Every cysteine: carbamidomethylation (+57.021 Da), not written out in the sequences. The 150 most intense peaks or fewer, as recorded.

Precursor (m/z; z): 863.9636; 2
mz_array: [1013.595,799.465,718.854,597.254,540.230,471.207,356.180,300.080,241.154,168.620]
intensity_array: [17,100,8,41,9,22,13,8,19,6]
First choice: (+27.99)-VLDDSGVTIPGANVTLK, probability 0.40
Measured neutral mass: 1725.913 Da
Peak labels: 241.154 = b2 | 356.180 = b3 | 471.207 = b4 | 540.230 = b5-H2O | 597.254 = b6-H2O | 799.465 = y8 | 1013.595 = y10

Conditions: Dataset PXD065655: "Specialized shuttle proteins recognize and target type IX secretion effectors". The sample under study is from Flavobacterium johnsoniae. Conditions of this sample: strain: CJ1827 (streptomycin-resistant derivative of ATCC 17061); material: cell lysate; medium: Casitone Yeast Extract (CYE); extract: anti-GFP co-immunoprecipitation after DSSO cross-linking. Cleaved with trypsin. MS used: Q Exactive Plus. Where isotope peaks gave a fragment's charge, it was converted to its singly charged m/z.